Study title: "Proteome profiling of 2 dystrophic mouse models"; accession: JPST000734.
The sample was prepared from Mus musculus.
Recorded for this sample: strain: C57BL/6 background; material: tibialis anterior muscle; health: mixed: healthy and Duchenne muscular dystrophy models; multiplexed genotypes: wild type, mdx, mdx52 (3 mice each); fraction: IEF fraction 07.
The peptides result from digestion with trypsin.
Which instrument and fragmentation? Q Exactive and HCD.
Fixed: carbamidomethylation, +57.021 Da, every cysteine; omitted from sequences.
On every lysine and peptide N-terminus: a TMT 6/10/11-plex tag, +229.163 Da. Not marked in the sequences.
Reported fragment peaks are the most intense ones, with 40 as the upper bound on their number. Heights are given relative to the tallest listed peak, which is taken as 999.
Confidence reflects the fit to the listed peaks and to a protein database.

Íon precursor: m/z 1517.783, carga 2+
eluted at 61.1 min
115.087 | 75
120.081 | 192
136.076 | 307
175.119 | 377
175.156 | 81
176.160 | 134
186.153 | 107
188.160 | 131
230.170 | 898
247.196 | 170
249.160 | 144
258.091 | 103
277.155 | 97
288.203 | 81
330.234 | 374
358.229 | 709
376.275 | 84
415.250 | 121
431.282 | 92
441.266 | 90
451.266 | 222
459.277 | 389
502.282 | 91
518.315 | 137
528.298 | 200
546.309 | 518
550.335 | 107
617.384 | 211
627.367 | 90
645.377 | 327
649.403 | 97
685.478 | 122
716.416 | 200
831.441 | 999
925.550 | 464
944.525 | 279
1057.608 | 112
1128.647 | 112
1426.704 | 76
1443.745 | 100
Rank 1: QTSVADLLASFNDQSTSDYLVVYLR
Probability correct: 99%
Runners-up: -
Molecular formula: C132[13C]4H213N32[15N]O45; Matched intensity: 86%; Bonds covered: 16 of 24
Matched peaks:
120.081 → imm(F)
136.076 → imm(Y)
175.119 → y(1)
230.170 → tag ion
249.160 → internal-YL-CO
277.155 → internal-YL
288.203 → y(2)
330.234 → a(1)
358.229 → b(1)
431.282 → a(2)
441.266 → b(2)-H2O
451.266 → y(3)
459.277 → b(2)
518.315 → a(3)
528.298 → b(3)-H2O
546.309 → b(3)
550.335 → y(4)
617.384 → a(4)
627.367 → b(4)-H2O
645.377 → b(4)
649.403 → y(5)
716.416 → b(5)
831.441 → b(6)
925.550 → y(7)
944.525 → b(7)
1057.608 → b(8)
1128.647 → b(9)
1443.745 → y(12)